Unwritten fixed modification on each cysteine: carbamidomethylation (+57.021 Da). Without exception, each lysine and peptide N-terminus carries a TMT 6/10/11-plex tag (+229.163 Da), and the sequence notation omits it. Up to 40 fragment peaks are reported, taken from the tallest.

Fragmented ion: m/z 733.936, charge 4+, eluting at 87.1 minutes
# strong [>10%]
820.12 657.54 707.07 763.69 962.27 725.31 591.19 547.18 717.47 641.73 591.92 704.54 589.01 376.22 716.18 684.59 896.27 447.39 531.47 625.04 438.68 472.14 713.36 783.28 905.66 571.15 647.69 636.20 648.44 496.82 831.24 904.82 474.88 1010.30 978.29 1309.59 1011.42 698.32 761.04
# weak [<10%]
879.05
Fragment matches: 376.22 = y1, 474.88 = y4(2+), 531.47 = y5(2+), 589.01 = y6(2+), 657.54 = y7(2+), 707.07 = y8(2+), 763.69 = y9(2+), 820.12 = y10(2+), 962.27 = y13(2+), 647.69 = b10(2+), 704.54 = b11(2+), 761.04 = b12(2+), 879.05 = b14(2+), 896.27 = y12-H2O(2+), 547.18 = y10(3+) or b3
Best candidate: AVFYNSVNGIILVHDLTNKK
Assignment confidence: 99%
Calculated mass: 2931.7154 Da; Matched intensity: 57%; Bonds covered: 9 of 19; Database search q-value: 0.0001; From protein: Rab-like protein 3 (Rabl3, Q9D4V7); Taxon: Mus musculus; Measured neutral mass: 2931.715 Da

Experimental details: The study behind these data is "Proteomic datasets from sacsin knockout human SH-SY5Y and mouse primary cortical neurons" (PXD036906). Species of origin: Mus musculus. For digestion, trypsin was used. MS/MS fragmentation: CID. Low-resolution MS/MS; allow 0.5 m/z on fragment masses.